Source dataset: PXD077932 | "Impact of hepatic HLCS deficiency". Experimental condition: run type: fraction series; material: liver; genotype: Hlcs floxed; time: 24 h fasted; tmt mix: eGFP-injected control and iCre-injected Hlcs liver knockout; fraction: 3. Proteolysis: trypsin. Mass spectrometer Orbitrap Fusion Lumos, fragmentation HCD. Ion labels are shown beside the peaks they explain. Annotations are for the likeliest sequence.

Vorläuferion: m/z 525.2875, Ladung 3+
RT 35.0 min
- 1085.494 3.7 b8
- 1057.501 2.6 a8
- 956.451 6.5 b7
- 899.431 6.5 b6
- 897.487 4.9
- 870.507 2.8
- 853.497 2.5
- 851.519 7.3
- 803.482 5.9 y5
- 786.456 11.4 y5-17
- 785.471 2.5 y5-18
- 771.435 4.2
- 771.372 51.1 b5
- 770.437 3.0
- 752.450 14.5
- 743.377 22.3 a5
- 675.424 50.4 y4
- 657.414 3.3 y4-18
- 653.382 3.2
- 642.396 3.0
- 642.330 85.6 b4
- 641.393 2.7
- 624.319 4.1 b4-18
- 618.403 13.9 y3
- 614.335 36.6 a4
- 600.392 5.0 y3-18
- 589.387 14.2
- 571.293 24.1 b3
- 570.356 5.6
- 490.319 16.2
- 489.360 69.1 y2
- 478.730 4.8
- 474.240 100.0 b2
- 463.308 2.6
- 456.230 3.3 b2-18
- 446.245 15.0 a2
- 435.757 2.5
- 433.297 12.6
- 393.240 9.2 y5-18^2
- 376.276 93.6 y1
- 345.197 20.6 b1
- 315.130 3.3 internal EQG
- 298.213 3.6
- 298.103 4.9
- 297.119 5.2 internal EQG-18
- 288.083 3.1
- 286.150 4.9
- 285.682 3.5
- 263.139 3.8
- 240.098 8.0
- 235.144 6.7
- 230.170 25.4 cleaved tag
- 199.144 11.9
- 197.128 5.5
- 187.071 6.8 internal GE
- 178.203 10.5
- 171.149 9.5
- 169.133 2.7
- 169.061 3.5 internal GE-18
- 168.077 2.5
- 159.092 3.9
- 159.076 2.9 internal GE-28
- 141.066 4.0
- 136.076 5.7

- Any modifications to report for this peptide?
  Yes, this peptide carries a TMT 6/10/11-plex tag on the N-terminus and a TMT 6/10/11-plex tag on K10.

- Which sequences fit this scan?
  [TMT6plex]-DEPAEQGELK[TMT6plex] - confident